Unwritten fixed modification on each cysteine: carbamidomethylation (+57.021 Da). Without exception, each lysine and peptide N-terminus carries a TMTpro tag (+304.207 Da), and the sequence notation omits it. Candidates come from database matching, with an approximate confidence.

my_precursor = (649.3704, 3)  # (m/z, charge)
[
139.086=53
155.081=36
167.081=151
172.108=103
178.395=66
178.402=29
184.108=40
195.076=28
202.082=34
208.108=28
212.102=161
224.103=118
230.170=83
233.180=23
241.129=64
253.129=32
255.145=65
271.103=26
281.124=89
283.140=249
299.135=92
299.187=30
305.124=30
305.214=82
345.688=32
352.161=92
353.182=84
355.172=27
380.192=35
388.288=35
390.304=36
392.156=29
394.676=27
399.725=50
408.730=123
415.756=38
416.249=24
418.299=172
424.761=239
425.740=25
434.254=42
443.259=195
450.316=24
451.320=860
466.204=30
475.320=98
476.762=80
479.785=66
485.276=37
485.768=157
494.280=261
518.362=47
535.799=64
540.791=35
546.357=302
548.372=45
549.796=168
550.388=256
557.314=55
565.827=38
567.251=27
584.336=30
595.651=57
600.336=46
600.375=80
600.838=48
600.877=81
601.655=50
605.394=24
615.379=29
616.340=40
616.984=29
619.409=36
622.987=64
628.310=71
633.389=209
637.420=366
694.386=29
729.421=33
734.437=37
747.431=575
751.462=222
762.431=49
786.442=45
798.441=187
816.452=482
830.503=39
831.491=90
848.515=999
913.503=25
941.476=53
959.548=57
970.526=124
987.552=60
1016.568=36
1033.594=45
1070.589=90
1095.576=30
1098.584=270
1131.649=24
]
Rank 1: LGASNS[Dehydrated]PGQPNSVK (90%)
Modified residues: dehydration on S6; Molecular formula: C72[13C]14H142N20[15N]4O26; Monoisotopic mass: 1945.0878 Da; Precursor error: +0.8 ppm; Backbone bonds with an ion: 13 of 13; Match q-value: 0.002; Source protein: RNA-binding protein 25 (RBM25, P49756); Residues: 672-685; Species: Homo sapiens; Order not fixed by the main ion series: none
Fragment assignments: 848.515 is y5 | 451.320 is y1 | 747.431 is b5 | 816.452 is b6 | 637.420 is y3 | 546.357 is b3 | 1098.584 is b9 | 550.388 is y2 | 283.140 is internal-PGQ | 424.761 is y5^2 | 751.462 is y4 | 633.389 is b4 | 798.441 is b6-18 | 418.299 is b1 | 212.102 is internal-PN | 167.081 is internal-S[Dehydrated]P | 970.526 is b8 | 224.103 is internal-S[Dehydrated]PG | 475.320 is b2 | 299.135 is internal-PNS | 352.161 is internal-S[Dehydrated]PGQ | 1070.589 is a9 | 831.491 is y5-17 | 281.124 is internal-NS[Dehydrated]P | 305.214 is intact tag | 479.785 is y6-18^2 | 959.548 is y6-17 | 557.314 is y8-17^2 | 139.086 is internal-S[Dehydrated]P-28 | 600.838 is y9^2 isotope | 518.362 is a3 | 600.336 is y9^2 | 1033.594 is y7 | 184.108 is internal-PN-28 | 830.503 is y5-18 | 415.756 is y5-18^2 | 565.827 is y8^2 | 734.437 is y4-17 | 155.081 is internal-PG | 619.409 is y3-18 | 1016.568 is y7-17 | 390.304 is a1 | 380.192 is internal-PGQP | 202.082 is internal-SN | 729.421 is b5-18 | 615.379 is b4-18 | 271.103 is internal-SNS[Dehydrated] | 913.503 is b7 | 416.249 is y5-17^2 | 605.394 is a4

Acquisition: The sample analysed here came from Homo sapiens. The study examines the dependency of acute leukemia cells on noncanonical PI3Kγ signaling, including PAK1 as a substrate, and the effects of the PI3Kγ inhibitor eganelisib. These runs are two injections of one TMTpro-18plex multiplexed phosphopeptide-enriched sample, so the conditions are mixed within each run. Sample conditions: extract: phosphopeptide enrichment (Fe-NTA). Digestion of the proteins employed trypsin. Setup: Orbitrap Fusion Lumos, HCD.